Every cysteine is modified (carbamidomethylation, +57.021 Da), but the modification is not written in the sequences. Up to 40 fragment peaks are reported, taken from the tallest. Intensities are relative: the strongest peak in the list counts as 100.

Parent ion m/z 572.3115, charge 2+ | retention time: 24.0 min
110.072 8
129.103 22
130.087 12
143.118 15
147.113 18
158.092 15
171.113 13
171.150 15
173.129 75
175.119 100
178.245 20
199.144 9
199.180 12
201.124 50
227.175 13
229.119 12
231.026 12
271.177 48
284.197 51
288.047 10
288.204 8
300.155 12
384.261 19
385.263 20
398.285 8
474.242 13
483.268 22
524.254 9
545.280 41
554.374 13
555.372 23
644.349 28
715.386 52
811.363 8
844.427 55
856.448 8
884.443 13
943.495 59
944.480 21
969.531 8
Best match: TVVEAVAQGNR
How sure: 99%
Alternative assignments: none
Monoisotopic mass: 1142.6044 Da | Precursor mass error: +3.5 ppm | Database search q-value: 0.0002 | Order not shown by the fragments: T1-V2, Q8-N10
Identified fragments: 175.119 = y1, 173.129 = a2, 943.495 = y9, 844.427 = y8, 715.386 = y7, 201.124 = b2, 545.280 = y5, 644.349 = y6, 171.150 = int VV-28, 158.092 = y1-17, 143.118 = int AV-28, 474.242 = y4, 171.113 = int AV, 229.119 = int VE, 300.155 = int VEA, 199.144 = int VV

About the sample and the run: The specimen is from Moorella thermoacetica ATCC 39073. Enzyme used for proteolysis: trypsin. Instrument = Orbitrap Fusion Lumos; fragmentation = HCD.